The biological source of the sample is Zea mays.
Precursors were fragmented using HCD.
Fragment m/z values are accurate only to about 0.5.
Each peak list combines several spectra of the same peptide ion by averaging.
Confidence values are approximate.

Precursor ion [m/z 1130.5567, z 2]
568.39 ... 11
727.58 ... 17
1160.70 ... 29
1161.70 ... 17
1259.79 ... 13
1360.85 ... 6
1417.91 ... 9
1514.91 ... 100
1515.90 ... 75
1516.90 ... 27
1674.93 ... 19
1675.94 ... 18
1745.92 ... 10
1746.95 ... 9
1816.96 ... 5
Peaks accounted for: b6-H2O 568.39 | y7 727.58 | y11 1160.70 | y11 iso1 1161.70 | y12 1259.79 | y13 1360.85 | y14 1417.91 | y15 1514.91 | y15 iso1 1515.90 | y16 1674.93 | y16 iso1 1675.94 | y17 1745.92 | y17 iso1 1746.95 | y18 1816.96
Likeliest peptide: SQVEAAC(cam)PGTVSC(cam)ADILALAAR (probable, 90%)
Modifications: carbamidomethylation on C7 and carbamidomethylation on C13
Elemental formula: C93H158N28O33S2
Matched intensity: 93%